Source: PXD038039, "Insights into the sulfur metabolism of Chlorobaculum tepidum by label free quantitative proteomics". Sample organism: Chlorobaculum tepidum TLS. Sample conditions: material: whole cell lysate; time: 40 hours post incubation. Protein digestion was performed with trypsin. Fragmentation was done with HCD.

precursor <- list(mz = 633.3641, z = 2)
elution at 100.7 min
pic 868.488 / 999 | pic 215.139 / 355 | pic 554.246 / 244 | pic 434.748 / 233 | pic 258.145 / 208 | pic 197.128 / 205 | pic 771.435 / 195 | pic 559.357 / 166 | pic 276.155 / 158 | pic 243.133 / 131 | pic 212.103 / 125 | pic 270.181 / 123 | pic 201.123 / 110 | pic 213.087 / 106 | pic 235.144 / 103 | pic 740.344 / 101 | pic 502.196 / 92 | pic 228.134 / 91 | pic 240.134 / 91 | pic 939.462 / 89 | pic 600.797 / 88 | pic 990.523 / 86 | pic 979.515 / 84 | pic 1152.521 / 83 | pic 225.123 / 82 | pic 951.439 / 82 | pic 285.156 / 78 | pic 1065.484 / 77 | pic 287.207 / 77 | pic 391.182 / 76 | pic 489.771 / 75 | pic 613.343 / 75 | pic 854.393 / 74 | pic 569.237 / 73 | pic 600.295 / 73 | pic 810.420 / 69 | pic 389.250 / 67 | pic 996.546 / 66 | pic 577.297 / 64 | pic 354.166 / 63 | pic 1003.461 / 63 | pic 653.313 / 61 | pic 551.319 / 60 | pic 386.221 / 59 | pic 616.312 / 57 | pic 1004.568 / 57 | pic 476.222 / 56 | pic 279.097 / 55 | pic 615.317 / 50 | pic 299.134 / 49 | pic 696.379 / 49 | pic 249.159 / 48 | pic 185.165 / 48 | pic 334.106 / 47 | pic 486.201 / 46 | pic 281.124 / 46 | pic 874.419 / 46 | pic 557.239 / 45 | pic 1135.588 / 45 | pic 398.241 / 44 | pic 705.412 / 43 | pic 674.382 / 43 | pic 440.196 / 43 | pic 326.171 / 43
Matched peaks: 389.250 is y3 +TIR, 559.357 is y5 +AV, 674.382 is y6 +D, 771.435 is y7 +P, 386.221 is y7++, 868.488 is y8 +P, 434.748 is y8++, 996.546 is y9 +Q, 270.181 is b3 +IGV, 398.241 is b4 +Q, 979.515 is y9-NH3, 489.771 is y9-H2O++, 285.156 is int GVQ
First choice: IGVQPPDAVTIR
Est. probability: 99%
Mods: none
Formula: C56H96N16O17
Calculated monoisotopic mass: 1264.7139 Da
Explained intensity: 34%
Cleavages seen: 6 of 11
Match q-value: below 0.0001
Source protein: AslB/AtsB family protein (CT0417, Q8KFB0)
Organism: Chlorobaculum tepidum
Neutral mass: 1264.714 Da
Order not fixed by the main ion series: I1-V3, A8-V9, T10-R12